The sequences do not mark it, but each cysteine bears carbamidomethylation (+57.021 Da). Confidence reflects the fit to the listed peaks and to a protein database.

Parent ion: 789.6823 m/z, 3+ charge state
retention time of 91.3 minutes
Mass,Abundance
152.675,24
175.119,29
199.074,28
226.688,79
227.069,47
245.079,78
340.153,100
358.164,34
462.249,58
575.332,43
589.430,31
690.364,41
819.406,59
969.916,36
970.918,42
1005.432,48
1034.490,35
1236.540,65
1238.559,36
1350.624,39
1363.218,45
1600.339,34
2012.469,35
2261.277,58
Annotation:
m/z 340.15: b_3-H2O
m/z 245.08: b_2
m/z 1236.54: y_10
m/z 819.41: y_6
m/z 462.25: y_3
m/z 1005.43: y_16++
m/z 227.07: b_2-H2O
m/z 575.33: y_4
m/z 690.36: y_5
m/z 969.92: y_15++
m/z 1034.49: y_8
m/z 358.16: b_3
m/z 175.12: y_1
Rank 1: EDLAYCEHLSDSQEDITWR (90%)
Modifications: only the fixed ones | Molecular formula: C100H147N27O38S | Calculated monoisotopic mass: 2366.0121 Da | Intensity explained: 60% | Bond coverage: 10 of 18 | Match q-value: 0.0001 | Source protein: Bromodomain adjacent to zinc finger domain protein 2A (BAZ2A, Q9UIF9) | Residues: 1548-1566 | Taxon: Homo sapiens

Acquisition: Species of origin: Homo sapiens. Recorded for this sample: strain: HEK293T; material: nuclear extract; extract: pull-down with biotinylated G4-containing core promoter DNA; treatment: vehicle (DMSO). Proteins were digested with trypsin. Run on Orbitrap Exploris 480, fragmented with HCD.